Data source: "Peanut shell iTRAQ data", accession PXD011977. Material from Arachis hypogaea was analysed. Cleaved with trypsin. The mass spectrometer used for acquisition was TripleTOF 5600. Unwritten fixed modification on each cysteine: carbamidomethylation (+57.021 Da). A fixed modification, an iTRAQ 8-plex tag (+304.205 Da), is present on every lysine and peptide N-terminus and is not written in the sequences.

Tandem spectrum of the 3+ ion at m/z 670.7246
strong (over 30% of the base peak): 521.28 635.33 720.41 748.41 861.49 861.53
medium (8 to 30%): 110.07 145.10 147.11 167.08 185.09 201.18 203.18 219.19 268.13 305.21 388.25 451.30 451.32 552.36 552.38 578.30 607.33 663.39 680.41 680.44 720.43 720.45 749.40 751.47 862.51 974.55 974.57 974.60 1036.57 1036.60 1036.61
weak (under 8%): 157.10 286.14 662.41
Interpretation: TDGGILLPSTAQTK
Posterior probability: 0.99
Close rivals: n/a
Precursor error: -4.9 ppm
Explained intensity: 60%
Backbone bonds with an ion: 10 of 13
Measured neutral mass: 2009.152 Da
Order taken from the database: T1-D2, P8-T10
Ions assigned: 451.32 -> y1; 552.36 -> y2; 680.41 -> y3; 751.47 -> y4; 1036.60 -> y7; 521.28 -> b2; 578.30 -> b3; 635.33 -> b4; 748.41 -> b5; 861.49 -> b6; 974.57 -> b7; 662.41 -> y3-H2O; 663.39 -> y3-NH3; 607.33 -> a4; 157.10 -> internal PS-CO; 167.08 -> internal PS-H2O; 185.09 -> internal PS; 268.13 -> internal PST-H2O; 286.14 -> internal PST